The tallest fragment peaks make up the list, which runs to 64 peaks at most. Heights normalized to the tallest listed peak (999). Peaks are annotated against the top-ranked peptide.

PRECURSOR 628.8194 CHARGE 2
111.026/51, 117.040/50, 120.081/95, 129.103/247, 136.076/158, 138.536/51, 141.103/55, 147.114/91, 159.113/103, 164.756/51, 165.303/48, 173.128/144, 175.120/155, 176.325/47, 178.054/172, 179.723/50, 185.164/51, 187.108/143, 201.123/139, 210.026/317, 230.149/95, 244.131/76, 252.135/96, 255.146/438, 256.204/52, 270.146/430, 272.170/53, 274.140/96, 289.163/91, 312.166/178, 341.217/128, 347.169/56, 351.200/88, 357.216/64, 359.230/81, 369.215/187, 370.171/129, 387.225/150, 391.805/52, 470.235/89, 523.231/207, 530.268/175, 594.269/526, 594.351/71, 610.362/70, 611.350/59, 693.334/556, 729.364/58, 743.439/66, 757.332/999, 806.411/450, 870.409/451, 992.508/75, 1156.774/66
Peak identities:
289.16	y3
523.23	y5
594.27	y6
757.33	y7
870.41	y8
201.12	b2
387.23	b4
530.27	y6-CH4SO
693.33	y7-CH4SO
270.15	b3-H2O
369.22	b4-H2O
173.13	a2
359.23	a4
159.11	SV-CO internal
187.11	SV internal
274.14	SSV internal
136.08	Imm-Y
Proposed peptides: {"LSSVLYASM[+15.9949]GRG": 0.99}
Mods: oxidation on M9 | Chemical formula: C53H89N15O18S | Calculated monoisotopic mass: 1255.6231 Da | Precursor mass error: +0.9 ppm | Cleavages seen: 6 of 11 | Termini: one end was not made by the enzyme | Order not fixed by the main ion series: L1-S2, S3-V4, S8-M9, G10-G12

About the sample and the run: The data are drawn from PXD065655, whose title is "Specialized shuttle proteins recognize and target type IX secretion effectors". Material from Flavobacterium johnsoniae was analysed. Cells cross-linked with DSSO, lysed in DDM, anti-GFP agarose pull-down, short SDS-PAGE stacking, in-gel trypsin digest; nanoLC C18 50 cm, Q Exactive Plus, data-dependent top-10 HCD, label-free quantification. The sample: strain: CJ1827 (streptomycin-resistant derivative of ATCC 17061); material: cell lysate; medium: Casitone Yeast Extract (CYE); extract: anti-GFP co-immunoprecipitation after DSSO cross-linking. Proteins were cut into peptides with trypsin. MS instrument: Q Exactive Plus. These are deconvoluted peaks, so an ion of higher charge, the precursor included, can appear at its 1+ m/z.